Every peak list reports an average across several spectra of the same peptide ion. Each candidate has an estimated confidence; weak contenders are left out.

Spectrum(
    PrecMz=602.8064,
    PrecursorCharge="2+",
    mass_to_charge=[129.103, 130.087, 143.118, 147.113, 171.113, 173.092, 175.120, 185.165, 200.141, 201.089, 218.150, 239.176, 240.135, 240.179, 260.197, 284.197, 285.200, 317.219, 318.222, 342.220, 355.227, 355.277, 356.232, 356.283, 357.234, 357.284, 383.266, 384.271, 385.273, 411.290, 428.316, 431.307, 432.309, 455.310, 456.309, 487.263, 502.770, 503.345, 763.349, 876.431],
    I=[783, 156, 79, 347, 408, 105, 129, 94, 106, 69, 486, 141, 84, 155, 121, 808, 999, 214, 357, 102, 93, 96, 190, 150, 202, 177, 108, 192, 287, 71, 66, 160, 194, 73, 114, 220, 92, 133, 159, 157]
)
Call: AEKIDDDSALK, fairly high, 90%
Molecular formula: C50H85N13O21
Share of listed intensity explained: 23%
Order not fixed by the main ion series: A1-E2, D5-A9
Explained peaks: 129.10 [y1-H2O], 130.09 [y1-NH3], 147.11 [y1], 173.09 [a2], 201.09 [b2], 260.20 [y2], 502.77 [y9++], 763.35 [y7], 876.43 [y8]

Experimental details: Species of origin: Escherichia coli. MS/MS fragmentation: HCD.